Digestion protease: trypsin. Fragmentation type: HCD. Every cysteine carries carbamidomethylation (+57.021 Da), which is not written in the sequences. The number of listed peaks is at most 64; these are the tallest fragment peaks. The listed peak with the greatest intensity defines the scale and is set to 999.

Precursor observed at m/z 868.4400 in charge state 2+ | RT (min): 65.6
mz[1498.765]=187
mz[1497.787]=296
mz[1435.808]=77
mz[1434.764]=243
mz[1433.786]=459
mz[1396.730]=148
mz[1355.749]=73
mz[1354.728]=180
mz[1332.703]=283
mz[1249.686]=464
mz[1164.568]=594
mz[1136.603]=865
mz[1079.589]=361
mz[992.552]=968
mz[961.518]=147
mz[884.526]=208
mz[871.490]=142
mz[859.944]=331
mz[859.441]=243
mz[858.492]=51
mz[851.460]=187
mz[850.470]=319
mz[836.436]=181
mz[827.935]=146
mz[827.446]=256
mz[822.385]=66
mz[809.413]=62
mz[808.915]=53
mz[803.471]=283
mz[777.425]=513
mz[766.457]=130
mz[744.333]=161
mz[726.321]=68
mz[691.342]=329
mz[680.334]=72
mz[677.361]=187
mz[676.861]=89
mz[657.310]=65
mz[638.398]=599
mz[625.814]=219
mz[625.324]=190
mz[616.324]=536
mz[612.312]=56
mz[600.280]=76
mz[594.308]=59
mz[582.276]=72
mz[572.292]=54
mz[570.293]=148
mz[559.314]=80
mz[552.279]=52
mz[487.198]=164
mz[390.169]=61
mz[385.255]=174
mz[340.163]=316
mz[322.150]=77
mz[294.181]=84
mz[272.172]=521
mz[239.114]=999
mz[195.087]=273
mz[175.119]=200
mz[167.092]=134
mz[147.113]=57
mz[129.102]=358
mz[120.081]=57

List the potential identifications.
THTM(ox)LGSPEQPGVIPR 0.99

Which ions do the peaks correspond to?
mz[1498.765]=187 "?"
mz[1497.787]=296 "y14"
mz[1435.808]=77 "?"
mz[1434.764]=243 "?"
mz[1433.786]=459 "?"
mz[1396.730]=148 "y13"
mz[1355.749]=73 "?"
mz[1354.728]=180 "?"
mz[1332.703]=283 "?"
mz[1249.686]=464 "y12"
mz[1164.568]=594 "?"
mz[1136.603]=865 "y11"
mz[1079.589]=361 "y10"
mz[992.552]=968 "y9"
mz[961.518]=147 "?"
mz[884.526]=208 "?"
mz[871.490]=142 "?"
mz[859.944]=331 "p-H2O++ isotope"
mz[859.441]=243 "p-H2O++"
mz[858.492]=51 "?"
mz[851.460]=187 "?"
mz[850.470]=319 "?"
mz[836.436]=181 "?"
mz[827.935]=146 "?"
mz[827.446]=256 "?"
mz[822.385]=66 "?"
mz[809.413]=62 "y15-NH3++"
mz[808.915]=53 "y15-H2O++"
mz[803.471]=283 "?"
mz[777.425]=513 "?"
mz[766.457]=130 "y7"
mz[744.333]=161 "b7"
mz[726.321]=68 "b7-H2O"
mz[691.342]=329 "?"
mz[680.334]=72 "b7-CH4SO"
mz[677.361]=187 "?"
mz[676.861]=89 "?"
mz[657.310]=65 "b6"
mz[638.398]=599 "y6"
mz[625.814]=219 "?"
mz[625.324]=190 "?"
mz[616.324]=536 "?"
mz[612.312]=56 "?"
mz[600.280]=76 "b5"
mz[594.308]=59 "?"
mz[582.276]=72 "b5-H2O"
mz[572.292]=54 "?"
mz[570.293]=148 "?"
mz[559.314]=80 "?"
mz[552.279]=52 "?"
mz[487.198]=164 "b4"
mz[390.169]=61 "?"
mz[385.255]=174 "y3"
mz[340.163]=316 "b3"
mz[322.150]=77 "b3-H2O"
mz[294.181]=84 "?"
mz[272.172]=521 "y2"
mz[239.114]=999 "b2"
mz[195.087]=273 "?"
mz[175.119]=200 "y1"
mz[167.092]=134 "?"
mz[147.113]=57 "?"
mz[129.102]=358 "?"
mz[120.081]=57 "?"